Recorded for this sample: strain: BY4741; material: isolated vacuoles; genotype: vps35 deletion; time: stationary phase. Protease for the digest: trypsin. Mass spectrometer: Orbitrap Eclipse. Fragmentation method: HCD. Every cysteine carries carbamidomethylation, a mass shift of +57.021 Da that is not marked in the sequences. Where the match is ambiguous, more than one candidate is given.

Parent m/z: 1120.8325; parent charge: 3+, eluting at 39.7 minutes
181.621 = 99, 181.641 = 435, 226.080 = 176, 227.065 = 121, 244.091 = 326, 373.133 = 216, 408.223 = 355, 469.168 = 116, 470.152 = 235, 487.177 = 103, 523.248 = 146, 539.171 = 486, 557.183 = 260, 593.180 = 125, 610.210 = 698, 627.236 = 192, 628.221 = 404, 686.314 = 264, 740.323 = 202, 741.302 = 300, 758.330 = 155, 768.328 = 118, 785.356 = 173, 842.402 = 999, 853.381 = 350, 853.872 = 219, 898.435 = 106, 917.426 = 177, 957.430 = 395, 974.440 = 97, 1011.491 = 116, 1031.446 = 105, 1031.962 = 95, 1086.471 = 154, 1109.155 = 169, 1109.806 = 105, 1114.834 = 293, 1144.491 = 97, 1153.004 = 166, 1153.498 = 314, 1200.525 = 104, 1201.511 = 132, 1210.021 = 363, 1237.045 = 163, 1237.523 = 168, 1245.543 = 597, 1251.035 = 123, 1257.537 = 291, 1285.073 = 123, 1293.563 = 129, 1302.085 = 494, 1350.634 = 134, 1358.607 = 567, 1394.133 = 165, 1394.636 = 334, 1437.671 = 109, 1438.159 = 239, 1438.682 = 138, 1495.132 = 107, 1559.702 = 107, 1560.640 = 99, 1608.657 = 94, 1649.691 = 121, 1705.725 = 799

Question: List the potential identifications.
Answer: QDENSALLANNENNKPSYTGNEN(+0.98)GVYDNFK
How sure: 99%

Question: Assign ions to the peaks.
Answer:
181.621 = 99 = n/a, 181.641 = 435 = n/a, 226.080 = 176 = b2-H2O, 227.065 = 121 = b2-NH3, 244.091 = 326 = b2, 373.133 = 216 = b3, 408.223 = 355 = y3, 469.168 = 116 = b4-H2O, 470.152 = 235 = b4-NH3, 487.177 = 103 = b4, 523.248 = 146 = y4, 539.171 = 486 = n/a, 557.183 = 260 = b5-NH3, 593.180 = 125 = n/a, 610.210 = 698 = n/a, 627.236 = 192 = b6-H2O, 628.221 = 404 = b6-NH3, 686.314 = 264 = y5, 740.323 = 202 = b7-H2O, 741.302 = 300 = b7-NH3, 758.330 = 155 = b7, 768.328 = 118 = n/a, 785.356 = 173 = n/a, 842.402 = 999 = y7, 853.381 = 350 = y15^2, 853.872 = 219 = n/a, 898.435 = 106 = n/a, 917.426 = 177 = y16^2, 957.430 = 395 = y8, 974.440 = 97 = y17^2, 1011.491 = 116 = n/a, 1031.446 = 105 = y18^2, 1031.962 = 95 = n/a, 1086.471 = 154 = y9, 1109.155 = 169 = n/a, 1109.806 = 105 = n/a, 1114.834 = 293 = parent-H2O^3, 1144.491 = 97 = y20-NH3^2, 1153.004 = 166 = y20^2, 1153.498 = 314 = b11-NH3, 1200.525 = 104 = y10, 1201.511 = 132 = y21-NH3^2, 1210.021 = 363 = y21^2, 1237.045 = 163 = y22-NH3^2, 1237.523 = 168 = n/a, 1245.543 = 597 = y22^2, 1251.035 = 123 = b23-H2O^2, 1257.537 = 291 = y11, 1285.073 = 123 = n/a, 1293.563 = 129 = y23-NH3^2, 1302.085 = 494 = y23^2, 1350.634 = 134 = n/a, 1358.607 = 567 = n/a, 1394.133 = 165 = y25^2, 1394.636 = 334 = y25^2+i, 1437.671 = 109 = y26^2, 1438.159 = 239 = n/a, 1438.682 = 138 = n/a, 1495.132 = 107 = n/a, 1559.702 = 107 = n/a, 1560.640 = 99 = n/a, 1608.657 = 94 = y14, 1649.691 = 121 = n/a, 1705.725 = 799 = y15

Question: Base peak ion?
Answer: The annotation at m/z 842.402 is y7, which stands for the last 7 residues (GVYDNFK), charge 1+.

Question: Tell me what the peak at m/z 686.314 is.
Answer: At m/z 686.314 the ion is y5, which denotes the last 5 residues (YDNFK), charge 1+.

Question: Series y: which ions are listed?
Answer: y3, y4, y5, y7, y8, y9, y10, y11, y14, y15, y16, y17, y18, y20, y21, y22, y23, y25 and y26.

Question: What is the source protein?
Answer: Calcium-transporting ATPase 2 (PMC1, P38929), residues 4 to 33.